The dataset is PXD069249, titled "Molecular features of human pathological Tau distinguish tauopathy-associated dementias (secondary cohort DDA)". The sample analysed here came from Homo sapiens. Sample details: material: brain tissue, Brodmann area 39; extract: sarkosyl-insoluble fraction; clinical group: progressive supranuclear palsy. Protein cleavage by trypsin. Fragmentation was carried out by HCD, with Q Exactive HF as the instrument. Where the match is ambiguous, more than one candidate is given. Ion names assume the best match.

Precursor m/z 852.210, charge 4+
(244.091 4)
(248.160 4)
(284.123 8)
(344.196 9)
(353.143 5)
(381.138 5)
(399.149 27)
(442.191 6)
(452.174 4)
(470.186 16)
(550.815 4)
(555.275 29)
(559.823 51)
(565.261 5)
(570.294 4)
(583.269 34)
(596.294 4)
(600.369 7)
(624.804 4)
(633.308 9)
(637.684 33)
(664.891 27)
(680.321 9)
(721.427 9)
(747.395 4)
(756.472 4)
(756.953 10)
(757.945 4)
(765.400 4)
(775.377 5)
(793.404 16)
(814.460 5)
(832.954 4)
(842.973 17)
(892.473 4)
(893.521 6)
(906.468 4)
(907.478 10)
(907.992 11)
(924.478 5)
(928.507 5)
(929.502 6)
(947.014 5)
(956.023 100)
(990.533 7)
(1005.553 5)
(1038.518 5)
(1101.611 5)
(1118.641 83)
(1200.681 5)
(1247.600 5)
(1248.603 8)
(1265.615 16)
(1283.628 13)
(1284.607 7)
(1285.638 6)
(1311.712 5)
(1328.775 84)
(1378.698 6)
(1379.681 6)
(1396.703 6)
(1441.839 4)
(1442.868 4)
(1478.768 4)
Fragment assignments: 244.091 (GDA internal), 248.160 (y2), 284.123 (PEG internal), 344.196 (b3-H2O), 399.149 (PEGD internal), 470.186 (PEGDA internal), 550.815 (y11-H2O^2), 559.823 (y11^2), 583.269 (PEGDAL internal), 600.369 (y6), 637.684 (y19^3), 664.891 (y13^2), 721.427 (y14^2), 756.472 (y7), 756.953 (y15^2), 814.460 (y16^2), 842.973 (y17^2), 893.521 (y8), 906.468 (b8-H2O), 924.478 (b8), 928.507 (y28^3), 947.014 (y19-H2O^2), 956.023 (y19^2), 1005.553 (y20^2), 1038.518 (b9), 1101.611 (y11-NH3), 1118.641 (y11), 1265.615 (b12-H2O), 1283.628 (b12), 1328.775 (y13), 1378.698 (b13-H2O), 1379.681 (b13-NH3), 1396.703 (b13), 1441.839 (y14), 1478.768 (b14-NH3)
First choice: LTFFNSTLNTSGLVPEGDALPIPGAHRPGVVTK - 99%
Mods: none
Calculated monoisotopic mass: 3404.8092 Da
Intensity explained: 76%
Protein match: Cytosolic 10-formyltetrahydrofolate dehydrogenase (ALDH1L1, O75891)
Position in protein: 242-274
Precursor neutral mass: 3404.811 Da
Residues whose order the peaks leave open: L1-N5, S6-L8, T10-G12, P15-E16, P21-I22, P23-A25, P28-V31, T32-K33